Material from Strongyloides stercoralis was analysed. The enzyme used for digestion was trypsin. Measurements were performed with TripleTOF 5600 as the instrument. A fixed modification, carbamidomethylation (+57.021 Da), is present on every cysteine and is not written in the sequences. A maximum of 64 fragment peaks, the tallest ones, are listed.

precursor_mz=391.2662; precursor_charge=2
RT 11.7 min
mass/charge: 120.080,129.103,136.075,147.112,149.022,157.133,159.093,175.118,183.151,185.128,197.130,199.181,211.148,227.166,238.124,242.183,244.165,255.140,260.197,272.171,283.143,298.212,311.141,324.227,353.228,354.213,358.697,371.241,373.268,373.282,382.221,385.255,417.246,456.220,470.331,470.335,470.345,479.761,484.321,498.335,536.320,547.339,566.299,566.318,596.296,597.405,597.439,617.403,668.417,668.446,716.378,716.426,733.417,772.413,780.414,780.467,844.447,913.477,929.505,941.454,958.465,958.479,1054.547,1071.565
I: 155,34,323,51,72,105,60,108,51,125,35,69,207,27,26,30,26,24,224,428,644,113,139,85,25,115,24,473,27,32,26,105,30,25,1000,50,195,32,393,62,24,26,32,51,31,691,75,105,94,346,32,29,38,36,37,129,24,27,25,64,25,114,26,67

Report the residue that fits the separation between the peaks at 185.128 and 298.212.
That is a gap of 113.084, so it matches leucine or isoleucine (L/I) (residue mass 113.084).

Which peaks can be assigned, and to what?
175.118: y(1) | 371.241: y(3) | 484.321: y(4) | 597.405: y(5) | 668.446: y(6) | 185.128: b(2) | 298.212: b(3) | 353.228: y(3)-H2O | 354.213: y(3)-NH3 | 157.133: a(2) | 324.227: internal IIP

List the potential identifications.
#1 LAIIPVR (confidence 90%)

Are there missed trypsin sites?
There are none.

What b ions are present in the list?
b2 and b3.